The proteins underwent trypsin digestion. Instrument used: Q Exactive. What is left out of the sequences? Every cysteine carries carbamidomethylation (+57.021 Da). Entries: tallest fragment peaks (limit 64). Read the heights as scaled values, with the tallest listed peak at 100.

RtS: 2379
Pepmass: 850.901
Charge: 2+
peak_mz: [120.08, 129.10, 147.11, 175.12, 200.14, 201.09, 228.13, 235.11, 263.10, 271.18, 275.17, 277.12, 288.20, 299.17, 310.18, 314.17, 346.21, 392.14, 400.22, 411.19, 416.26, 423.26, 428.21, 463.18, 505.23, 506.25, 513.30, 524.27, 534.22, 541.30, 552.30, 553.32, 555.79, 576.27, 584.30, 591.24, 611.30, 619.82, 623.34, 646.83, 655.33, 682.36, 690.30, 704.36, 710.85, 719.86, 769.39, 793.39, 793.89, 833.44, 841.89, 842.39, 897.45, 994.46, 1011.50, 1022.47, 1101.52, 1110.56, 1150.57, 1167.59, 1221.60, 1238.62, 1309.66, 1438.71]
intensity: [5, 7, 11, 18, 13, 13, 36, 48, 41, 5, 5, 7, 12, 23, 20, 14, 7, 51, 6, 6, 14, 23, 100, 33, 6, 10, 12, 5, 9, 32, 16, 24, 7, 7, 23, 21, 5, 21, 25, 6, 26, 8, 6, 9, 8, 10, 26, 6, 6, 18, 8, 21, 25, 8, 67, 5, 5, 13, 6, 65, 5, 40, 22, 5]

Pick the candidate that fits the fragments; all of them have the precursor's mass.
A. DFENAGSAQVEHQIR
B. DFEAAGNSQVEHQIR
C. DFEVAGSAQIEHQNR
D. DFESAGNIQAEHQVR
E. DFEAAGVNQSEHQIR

DFEAAGVNQSEHQIR (E). Counting the matched b and y ions gives 12 for A, 21 for B, 8 for C, 8 for D and 26 for E.

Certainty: 99%
Interpreted peaks:
  120.08 Imm-F
  175.12 y1
  201.09 internal-EA
  228.13 internal-AGV
  235.11 a2
  263.10 b2
  271.18 y2-NH3
  277.12 internal-FE
  288.20 y2
  299.17 internal-AAGV
  392.14 b3
  416.26 y3
  463.18 b4
  506.25 y8²⁺
  534.22 b5
  553.32 y4
  555.79 y9²⁺
  584.30 y10²⁺
  591.24 b6
  611.30 y11-NH3²⁺
  619.82 y11²⁺
  655.33 y12²⁺
  682.36 y5
  690.30 b7
  710.85 y13-H2O²⁺
  719.86 y13²⁺
  769.39 y6
  793.39 y14²⁺
  793.89 y14²⁺ isotope
  841.89 precursor-H2O²⁺
  842.39 precursor-NH3²⁺
  897.45 y7
  994.46 y8-NH3
  1011.50 y8
  1110.56 y9
  1150.57 y10-NH3
  1167.59 y10
  1221.60 y11-NH3
  1238.62 y11
  1309.66 y12
  1438.71 y13